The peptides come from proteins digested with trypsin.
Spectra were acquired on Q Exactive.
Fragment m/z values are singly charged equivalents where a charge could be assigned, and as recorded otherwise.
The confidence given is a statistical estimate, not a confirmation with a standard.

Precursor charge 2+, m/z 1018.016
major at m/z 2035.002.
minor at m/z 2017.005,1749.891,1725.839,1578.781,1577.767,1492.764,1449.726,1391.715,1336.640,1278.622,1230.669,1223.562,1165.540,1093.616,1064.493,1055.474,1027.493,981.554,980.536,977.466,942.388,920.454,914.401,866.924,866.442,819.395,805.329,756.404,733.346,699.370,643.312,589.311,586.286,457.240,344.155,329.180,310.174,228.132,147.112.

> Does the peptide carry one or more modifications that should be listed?
None to report.

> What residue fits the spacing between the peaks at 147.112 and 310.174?
A gap of 163.062 fits tyrosine (Y), residue mass 163.063.

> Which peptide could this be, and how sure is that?
IGDQEFDHLPALLEFYK, probability 0.99

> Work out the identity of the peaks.
147.112 y1+ +K, 310.174 y2+ +Y, 457.240 y3+ +F, 586.286 y4+ +E, 699.370 y5+ +L, 980.536 y8+ +PAL, 1093.616 y9+ +L, 1230.669 y10+ +H, 1492.764 y12+ +FD, 1749.891 y14+ +QE, 805.329 b7+, 942.388 b8+ +H, 1055.474 b9+ +L, 1223.562 b11+ +PA, 1336.640 b12+ +L, 1449.726 b13+ +L, 1578.781 b14+ +E, 1725.839 b15+ +F, 866.442 y14-H2O++, 866.924 y14-NH3++, 2035.002 precursor+

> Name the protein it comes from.
Crk-like protein (CRKL, P46109), residues 73 to 89.

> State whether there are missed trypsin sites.
None were missed.

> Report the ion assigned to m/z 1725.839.
m/z 1725.839 corresponds to b15+, i.e. the first 15 residues (IGDQEFDHLPALLEF), charge 1+.